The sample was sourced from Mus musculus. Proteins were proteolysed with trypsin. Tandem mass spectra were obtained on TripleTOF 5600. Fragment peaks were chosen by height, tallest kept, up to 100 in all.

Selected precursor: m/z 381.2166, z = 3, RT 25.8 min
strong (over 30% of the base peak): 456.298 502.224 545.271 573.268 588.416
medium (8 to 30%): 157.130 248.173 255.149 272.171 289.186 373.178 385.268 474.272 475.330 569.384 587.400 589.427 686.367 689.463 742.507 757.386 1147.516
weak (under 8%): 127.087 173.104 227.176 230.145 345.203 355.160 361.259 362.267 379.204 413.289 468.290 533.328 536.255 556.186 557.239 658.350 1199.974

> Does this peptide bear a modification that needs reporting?
No, nothing to report.

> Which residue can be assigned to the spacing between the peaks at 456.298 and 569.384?
The difference is 113.086, which corresponds to leucine or isoleucine (L/I), residue mass 113.084.

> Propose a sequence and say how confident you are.
#1 RSEEALALPR | very strong, 99%

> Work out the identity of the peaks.
456.298 (y4); 573.268 (b5); 502.224 (b4); 545.271 (a5); 569.384 (y5); 373.178 (b3); 272.171 (y2); 757.386 (b7); 255.149 (y2-NH3)

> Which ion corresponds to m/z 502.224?
At m/z 502.224: b4, corresponding to the first 4 residues (RSEE), charge 1+.

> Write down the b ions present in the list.
b3, b4, b5 and b7.